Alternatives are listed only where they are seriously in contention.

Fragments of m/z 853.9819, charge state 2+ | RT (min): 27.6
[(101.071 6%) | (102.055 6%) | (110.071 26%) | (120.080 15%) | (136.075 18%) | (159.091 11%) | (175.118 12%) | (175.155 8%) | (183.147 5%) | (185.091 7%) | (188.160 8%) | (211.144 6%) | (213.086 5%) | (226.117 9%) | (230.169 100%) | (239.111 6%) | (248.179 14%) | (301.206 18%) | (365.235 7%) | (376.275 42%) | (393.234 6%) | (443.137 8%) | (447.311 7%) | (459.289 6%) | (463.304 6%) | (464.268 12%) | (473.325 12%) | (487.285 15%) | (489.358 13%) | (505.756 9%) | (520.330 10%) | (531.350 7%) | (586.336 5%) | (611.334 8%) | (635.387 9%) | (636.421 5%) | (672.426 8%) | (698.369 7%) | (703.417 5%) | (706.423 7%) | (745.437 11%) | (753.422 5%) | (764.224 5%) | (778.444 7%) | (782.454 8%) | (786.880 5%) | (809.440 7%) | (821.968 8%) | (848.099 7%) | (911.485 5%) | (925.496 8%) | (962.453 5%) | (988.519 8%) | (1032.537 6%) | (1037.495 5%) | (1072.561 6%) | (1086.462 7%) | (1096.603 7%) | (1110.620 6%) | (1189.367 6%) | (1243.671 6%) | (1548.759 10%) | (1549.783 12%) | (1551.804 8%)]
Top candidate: [TMT6plex]-YAFSGVAFTSAK[TMT6plex]
Reliability: almost certain, 99%
Explained intensity: 40%
Bonds covered: 8 of 11
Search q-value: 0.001
Source protein: dTMP kinase (DTYMK, A0A8V1A2Y9)
Location: 252-263
Observed mass: 1705.949 Da
Interpreted peaks: 376.275 y1; 447.311 y2; 635.387 y4; 782.454 y5; 1096.603 y9; 1243.671 y10; 393.234 b1; 464.268 b2; 611.334 b3; 698.369 b4; 925.496 b7; 1072.561 b8; 365.235 a1; 120.080 imm. F; 136.075 imm. Y; 230.169 whole tag

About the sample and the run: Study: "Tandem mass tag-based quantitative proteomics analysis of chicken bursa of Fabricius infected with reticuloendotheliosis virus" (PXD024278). Organism of origin: Gallus gallus. Recorded for this sample: strain: specific-pathogen-free chicken; material: bursa of Fabricius; fraction: 5. Enzyme used for proteolysis: trypsin. Instrument and fragmentation method: Q Exactive Plus, HCD.